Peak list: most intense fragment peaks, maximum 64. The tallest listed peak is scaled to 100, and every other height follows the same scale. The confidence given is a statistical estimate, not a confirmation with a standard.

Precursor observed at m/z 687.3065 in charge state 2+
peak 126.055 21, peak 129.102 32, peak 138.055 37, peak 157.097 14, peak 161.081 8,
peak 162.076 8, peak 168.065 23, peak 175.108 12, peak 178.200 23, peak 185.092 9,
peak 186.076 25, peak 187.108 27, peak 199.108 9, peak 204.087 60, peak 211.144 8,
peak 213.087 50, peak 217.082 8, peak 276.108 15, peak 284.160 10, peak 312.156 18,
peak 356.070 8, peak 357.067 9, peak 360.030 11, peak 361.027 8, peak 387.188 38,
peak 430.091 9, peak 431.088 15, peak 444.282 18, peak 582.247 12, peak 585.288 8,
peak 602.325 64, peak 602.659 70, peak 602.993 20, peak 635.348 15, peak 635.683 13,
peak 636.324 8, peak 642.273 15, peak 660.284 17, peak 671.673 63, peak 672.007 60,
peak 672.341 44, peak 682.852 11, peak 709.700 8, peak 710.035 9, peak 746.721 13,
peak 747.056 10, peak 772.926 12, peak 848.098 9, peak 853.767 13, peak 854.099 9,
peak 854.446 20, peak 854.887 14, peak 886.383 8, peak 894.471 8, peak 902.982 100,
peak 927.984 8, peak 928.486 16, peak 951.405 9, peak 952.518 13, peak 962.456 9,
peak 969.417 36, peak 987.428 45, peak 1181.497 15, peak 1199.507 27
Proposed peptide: ESDAKEPETPDVG - very likely
Elemental formula: C56H88N14O26; Theoretical neutral mass: 1372.5994 Da; Error: -0.7 ppm; Share of listed intensity explained: 17%; Protein: Uncharacterized protein (LOC112275912, A0A2K1IJ93); Taxon: Physcomitrium patens; Neutral mass: 1372.598 Da
Labelled peaks: 157.097 -> y_2-H2O; 175.108 -> y_2; 217.082 -> b_2; 387.188 -> y_4; 642.273 -> b_6-H2O; 660.284 -> b_6; 886.383 -> b_8; 969.417 -> b_9-H2O; 987.428 -> b_9; 1181.497 -> b_11-H2O; 1199.507 -> b_11

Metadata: Sample from Physcomitrium patens. Enzyme field: none; sample not digested. Spectra were acquired by HCD fragmentation; the instrument was Q Exactive HF.